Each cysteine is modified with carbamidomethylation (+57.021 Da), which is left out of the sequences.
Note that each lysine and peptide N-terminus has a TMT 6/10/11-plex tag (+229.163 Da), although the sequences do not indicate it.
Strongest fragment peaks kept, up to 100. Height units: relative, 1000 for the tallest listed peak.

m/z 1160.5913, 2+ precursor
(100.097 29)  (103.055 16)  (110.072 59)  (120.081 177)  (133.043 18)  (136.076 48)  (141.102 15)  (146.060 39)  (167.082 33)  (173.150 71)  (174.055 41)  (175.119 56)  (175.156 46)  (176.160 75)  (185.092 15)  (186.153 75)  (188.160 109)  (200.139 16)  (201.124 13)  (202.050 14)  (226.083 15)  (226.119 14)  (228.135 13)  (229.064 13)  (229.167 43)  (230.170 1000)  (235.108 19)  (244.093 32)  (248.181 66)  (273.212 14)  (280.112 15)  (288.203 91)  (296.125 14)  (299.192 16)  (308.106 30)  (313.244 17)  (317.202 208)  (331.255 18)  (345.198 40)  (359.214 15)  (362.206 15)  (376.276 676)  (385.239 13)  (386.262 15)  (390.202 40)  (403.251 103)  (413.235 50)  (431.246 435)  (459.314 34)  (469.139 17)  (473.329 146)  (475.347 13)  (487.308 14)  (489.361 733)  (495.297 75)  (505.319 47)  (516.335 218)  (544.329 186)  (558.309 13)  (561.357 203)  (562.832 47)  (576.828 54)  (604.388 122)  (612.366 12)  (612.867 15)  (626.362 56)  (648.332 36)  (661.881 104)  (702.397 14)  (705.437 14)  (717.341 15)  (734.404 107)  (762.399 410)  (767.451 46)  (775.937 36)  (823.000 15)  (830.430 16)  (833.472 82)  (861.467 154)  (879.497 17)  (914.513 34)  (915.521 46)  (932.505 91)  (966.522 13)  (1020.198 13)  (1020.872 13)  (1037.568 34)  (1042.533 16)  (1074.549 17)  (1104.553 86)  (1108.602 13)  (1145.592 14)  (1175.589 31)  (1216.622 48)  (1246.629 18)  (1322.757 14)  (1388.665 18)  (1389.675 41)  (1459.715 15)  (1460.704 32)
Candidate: SNIW(diox)VAGDAACFYDIK
Est. probability: 0.90
Runners-up: none found
Modifications: dioxidation on W4 | Molecular formula: C99[13C]8H160N22[15N]2O31S | Calculated mass: 2319.1611 Da | Mass error: +3.0 ppm | Explained intensity: 68% | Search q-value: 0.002 | Order not shown by the fragments: G7-D8
Peak identities: 120.081: Imm-F | 133.043: Imm-C(cam) | 136.076: Imm-Y | 200.139: internal NI-CO | 228.135: internal NI | 230.170: tag ion | 244.093: internal AGD | 280.112: internal CF-CO | 308.106: internal CF | 317.202: b1 | 376.276: y1 | 403.251: a2 | 413.235: b2-H2O | 431.246: b2 | 489.361: y2 | 516.335: a3 | 544.329: b3 | 604.388: y3 | 734.404: a4 | 762.399: b4 | 767.451: y4 | 833.472: a5 | 861.467: b5 | 914.513: y5 | 932.505: b6 | 1074.549: y6 | 1104.553: b8 | 1145.592: y7 | 1175.589: b9 | 1216.622: y8 | 1246.629: b10 | 1388.665: y10 | 1459.715: y11

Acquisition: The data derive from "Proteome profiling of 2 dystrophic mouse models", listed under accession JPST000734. Source species: Mus musculus. Conditions of this sample: strain: C57BL/6 background; material: tibialis anterior muscle; health: mixed: healthy and Duchenne muscular dystrophy models; time: 16 weeks of age; multiplexed genotypes: wild type, mdx, mdx52 (3 mice each); fraction: IEF fraction 31. Protein digestion was performed with trypsin. Note that the data were acquired on Q Exactive with HCD fragmentation.